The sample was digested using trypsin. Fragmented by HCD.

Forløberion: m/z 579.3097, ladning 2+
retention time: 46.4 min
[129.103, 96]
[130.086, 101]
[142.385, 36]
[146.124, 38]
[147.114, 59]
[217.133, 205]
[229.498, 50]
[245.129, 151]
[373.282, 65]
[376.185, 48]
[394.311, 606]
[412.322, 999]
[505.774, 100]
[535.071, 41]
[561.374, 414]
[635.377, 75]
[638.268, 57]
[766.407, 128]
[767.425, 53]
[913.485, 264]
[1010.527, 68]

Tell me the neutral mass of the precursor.
Subtract 1.00728 from the m/z and multiply the result by 2: 1156.605 Da.

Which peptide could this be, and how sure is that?
- FPFMFDLLK 99%

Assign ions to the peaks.
129.103: y1-18
130.086: y1-17
147.114: y1
217.133: a2
245.129: b2
373.282: y3
376.185: internal FDL
505.774: y8^2
635.377: y5
638.268: internal PFMFD
766.407: y6
913.485: y7
1010.527: y8

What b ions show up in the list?
b2.

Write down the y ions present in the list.
y1, y3, y5, y6, y7 and y8.

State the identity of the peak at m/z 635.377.
m/z 635.377, ion y5, the last 5 residues (FDLLK), charge 1+.